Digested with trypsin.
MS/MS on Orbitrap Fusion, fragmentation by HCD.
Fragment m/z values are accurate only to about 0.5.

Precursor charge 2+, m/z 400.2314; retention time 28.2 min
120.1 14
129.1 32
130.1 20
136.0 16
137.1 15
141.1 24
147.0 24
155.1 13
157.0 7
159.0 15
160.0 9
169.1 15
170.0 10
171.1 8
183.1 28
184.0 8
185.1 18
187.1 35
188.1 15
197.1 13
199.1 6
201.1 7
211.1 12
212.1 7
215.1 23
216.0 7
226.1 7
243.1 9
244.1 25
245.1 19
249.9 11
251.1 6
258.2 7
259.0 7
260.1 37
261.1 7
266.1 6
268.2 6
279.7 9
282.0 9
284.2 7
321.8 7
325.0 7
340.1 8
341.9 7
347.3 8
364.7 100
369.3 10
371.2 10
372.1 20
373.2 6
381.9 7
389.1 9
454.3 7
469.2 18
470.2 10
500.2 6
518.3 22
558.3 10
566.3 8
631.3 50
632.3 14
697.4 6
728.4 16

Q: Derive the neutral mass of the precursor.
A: 798.448 Da, the result of (m/z minus 1.00728) times 2.

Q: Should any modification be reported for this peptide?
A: No, nothing to report.

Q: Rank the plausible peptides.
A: APLEELK
Probability correct: 99%
Runners-up: -

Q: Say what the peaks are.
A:
129.1 y1-H2O
141.1 a2
147.0 y1
169.1 b2
243.1 y2-NH3
260.1 y2
282.0 b3
364.7 y6++
371.2 y3-H2O
372.1 y3-NH3
373.2 y3-NH3 isotope
389.1 y3
500.2 y4-H2O
518.3 y4
631.3 y5
632.3 y5 isotope
728.4 y6

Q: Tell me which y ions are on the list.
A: y1, y2, y3, y4, y5 and y6.

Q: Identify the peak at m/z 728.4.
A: For m/z 728.4, the assignment is y6: the last 6 residues (PLEELK), charge 1+.

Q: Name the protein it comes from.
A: ER-derived vesicles protein ERV41 (ERV41, Q04651), residues 192 to 198.

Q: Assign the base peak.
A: It is y6++ at m/z 364.7: the last 6 residues (PLEELK), charge 2+.